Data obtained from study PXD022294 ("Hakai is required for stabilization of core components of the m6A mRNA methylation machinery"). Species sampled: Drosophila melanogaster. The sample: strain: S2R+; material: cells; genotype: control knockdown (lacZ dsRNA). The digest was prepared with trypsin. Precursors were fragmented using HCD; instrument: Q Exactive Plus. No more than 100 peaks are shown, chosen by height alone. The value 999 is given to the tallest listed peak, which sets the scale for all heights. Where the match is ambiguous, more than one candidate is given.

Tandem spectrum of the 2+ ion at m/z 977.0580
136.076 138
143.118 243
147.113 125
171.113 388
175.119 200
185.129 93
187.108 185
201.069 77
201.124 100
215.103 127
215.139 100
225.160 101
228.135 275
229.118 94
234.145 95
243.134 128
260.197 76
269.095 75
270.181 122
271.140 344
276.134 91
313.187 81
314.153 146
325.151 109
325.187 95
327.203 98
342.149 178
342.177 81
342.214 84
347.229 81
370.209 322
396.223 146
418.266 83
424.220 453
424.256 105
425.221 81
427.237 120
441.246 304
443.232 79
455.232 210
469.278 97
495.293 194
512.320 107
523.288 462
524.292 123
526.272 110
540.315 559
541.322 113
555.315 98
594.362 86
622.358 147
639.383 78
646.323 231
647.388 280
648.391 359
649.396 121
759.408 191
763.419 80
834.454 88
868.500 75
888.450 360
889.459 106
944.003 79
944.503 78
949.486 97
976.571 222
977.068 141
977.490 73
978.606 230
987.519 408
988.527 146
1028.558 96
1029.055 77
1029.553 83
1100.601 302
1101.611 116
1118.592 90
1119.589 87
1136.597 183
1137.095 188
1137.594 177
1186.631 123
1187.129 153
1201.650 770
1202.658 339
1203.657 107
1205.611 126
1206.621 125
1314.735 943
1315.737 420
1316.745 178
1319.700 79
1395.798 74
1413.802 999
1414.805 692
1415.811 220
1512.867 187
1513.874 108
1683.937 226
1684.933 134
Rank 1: AVVGNVVLTLVEIC[Nethylmaleimide]ASLK - confident, 99%
Modified residues: N-ethylmaleimide on C14
Chemical formula: C88H153N21O26S
Calculated mass: 1952.1016 Da
Precursor mass error: -0.1 ppm
Intensity explained: 65%
Backbone bonds with an ion: 16 of 17
Organism: Drosophila melanogaster
Measured neutral mass: 1952.101 Da
Annotation:
- a2+, 143.118
- y1+, 147.113
- b2+, 171.113
- internal SL, 201.124
- internal LT, 215.139
- internal VE, 229.118
- internal EI, 243.134
- y2+, 260.197
- b3+, 270.181
- internal VGN, 271.140
- internal NVV, 313.187
- internal IC[Nethylmaleimide]-CO, 314.153
- b4+, 327.203
- internal IC[Nethylmaleimide], 342.149
- y3+, 347.229
- internal VVGN, 370.209
- y4+, 418.266
- b5-NH3+, 424.220
- b5-NH3+ iso1, 425.221
- b5+, 441.246
- a6+, 512.320
- b6-NH3+, 523.288
- b6-NH3+ iso1, 524.292
- b6+, 540.315
- b6+ iso1, 541.322
- b7-NH3+, 622.358
- b7+, 639.383
- y5+, 646.323
- y6+, 759.408
- y7+, 888.450
- y7+ iso1, 889.459
- y8+, 987.519
- y8+ iso1, 988.527
- y9+, 1100.601
- y9+ iso1, 1101.611
- y10+, 1201.650
- y10+ iso1, 1202.658
- y10+ iso2, 1203.657
- y11+, 1314.735
- y11+ iso1, 1315.737
- y11+ iso2, 1316.745
- y12-H2O+, 1395.798
- y12+, 1413.802
- y12+ iso1, 1414.805
- y12+ iso2, 1415.811
- y13+, 1512.867
- y13+ iso1, 1513.874
- y15+, 1683.937
- y15+ iso1, 1684.933